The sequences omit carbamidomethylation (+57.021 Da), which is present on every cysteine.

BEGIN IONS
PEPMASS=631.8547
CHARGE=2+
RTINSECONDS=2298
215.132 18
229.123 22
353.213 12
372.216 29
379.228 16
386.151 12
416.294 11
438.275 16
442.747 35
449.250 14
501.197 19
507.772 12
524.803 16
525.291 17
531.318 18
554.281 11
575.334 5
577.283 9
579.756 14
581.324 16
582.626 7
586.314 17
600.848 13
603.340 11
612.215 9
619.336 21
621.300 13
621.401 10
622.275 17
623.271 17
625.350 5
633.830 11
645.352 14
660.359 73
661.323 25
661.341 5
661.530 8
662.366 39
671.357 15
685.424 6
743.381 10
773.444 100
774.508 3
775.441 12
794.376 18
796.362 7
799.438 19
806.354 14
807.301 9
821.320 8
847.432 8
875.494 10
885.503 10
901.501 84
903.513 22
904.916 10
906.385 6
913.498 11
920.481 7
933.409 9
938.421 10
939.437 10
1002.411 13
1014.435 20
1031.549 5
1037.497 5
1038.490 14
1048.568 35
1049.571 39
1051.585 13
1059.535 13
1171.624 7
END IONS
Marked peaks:
773.444  y6
901.501  y7
660.359  y5
1049.571  y8 iso1
442.747  y7-NH3++
1048.568  y8
531.318  y4
586.314  b5-NH3
581.324  y9++
603.340  b5
416.294  y3
1031.549  y8-NH3
ID: TLFQLEDLRK
Certainty: 0.99
Competing matches: none found
Modifications: none | Elemental formula: C57H95N15O17 | Error: -6.5 ppm | Share of listed intensity explained: 36% | Backbone bonds with an ion: 7 of 9 | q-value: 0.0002 | Source protein: Unconventional myosin-Ib (Myo1b, P46735) | Protein positions: 692-701 | Taxon: Mus musculus

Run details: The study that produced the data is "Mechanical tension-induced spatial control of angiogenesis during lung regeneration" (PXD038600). The sample originates from Mus musculus. The study asks how altered mechanical forces after unilateral pneumonectomy spatially control blood vessel formation during mouse lung regrowth. Extracellular matrix was isolated from proximal and peripheral lung regions of sham-operated and pneumonectomy-treated mice (three each) and profiled by proteomics. Sample conditions: strain: C57BL/6; material: lung; extract: extracellular matrix. The digest was prepared with trypsin. The spectra were recorded on Q Exactive HF.